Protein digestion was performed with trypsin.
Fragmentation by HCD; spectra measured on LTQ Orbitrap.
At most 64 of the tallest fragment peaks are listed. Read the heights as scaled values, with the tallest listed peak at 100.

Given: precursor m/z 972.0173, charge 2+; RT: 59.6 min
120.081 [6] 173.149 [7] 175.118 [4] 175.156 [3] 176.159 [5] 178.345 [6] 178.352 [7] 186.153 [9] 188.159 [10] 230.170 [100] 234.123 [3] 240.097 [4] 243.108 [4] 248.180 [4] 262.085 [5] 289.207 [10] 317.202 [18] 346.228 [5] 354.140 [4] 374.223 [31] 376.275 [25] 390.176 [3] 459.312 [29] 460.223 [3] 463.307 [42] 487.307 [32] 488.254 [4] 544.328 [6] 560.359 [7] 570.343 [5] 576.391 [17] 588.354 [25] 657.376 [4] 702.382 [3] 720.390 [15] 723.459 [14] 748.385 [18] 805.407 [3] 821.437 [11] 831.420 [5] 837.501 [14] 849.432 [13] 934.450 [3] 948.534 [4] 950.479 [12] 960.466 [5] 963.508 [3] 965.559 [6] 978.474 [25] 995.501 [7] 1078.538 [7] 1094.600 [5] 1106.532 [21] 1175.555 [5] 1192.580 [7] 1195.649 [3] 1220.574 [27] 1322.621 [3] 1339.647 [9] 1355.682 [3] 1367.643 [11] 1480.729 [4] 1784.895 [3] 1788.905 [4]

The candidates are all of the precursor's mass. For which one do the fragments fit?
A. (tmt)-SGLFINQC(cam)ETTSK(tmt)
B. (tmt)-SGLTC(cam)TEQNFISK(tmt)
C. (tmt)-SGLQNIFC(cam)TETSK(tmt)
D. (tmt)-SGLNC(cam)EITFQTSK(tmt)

B fits best. b and y ions matched to peaks: 6 for A, 20 for B, 6 for C and 6 for D.

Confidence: 0.99
Peak labels:
m/z 230.170: whole tag
m/z 463.307: y2
m/z 487.307: b3
m/z 374.223: b2
m/z 459.312: a3
m/z 1220.574: b9
m/z 376.275: y1
m/z 978.474: b7
m/z 588.354: b4
m/z 1106.532: b8
m/z 748.385: b5
m/z 317.202: b1
m/z 576.391: y3
m/z 720.390: a5
m/z 723.459: y4
m/z 837.501: y5
m/z 849.432: b6
m/z 950.479: a7
m/z 821.437: a6
m/z 1367.643: b10
m/z 289.207: a1
m/z 1339.647: a10
m/z 1078.538: a8
m/z 560.359: a4
m/z 1192.580: a9
m/z 965.559: y6
m/z 120.081: immonium F
m/z 346.228: a2
m/z 570.343: b4-H2O
m/z 262.085: int TC(cam)
m/z 1094.600: y7
m/z 831.420: b6-H2O
m/z 960.466: b7-H2O
m/z 948.534: y6-NH3
m/z 1480.729: b11
m/z 243.108: int QN
m/z 805.407: y12-NH3++
m/z 1355.682: y9
m/z 390.176: int QNF
m/z 963.508: precursor-NH3++
m/z 1195.649: y8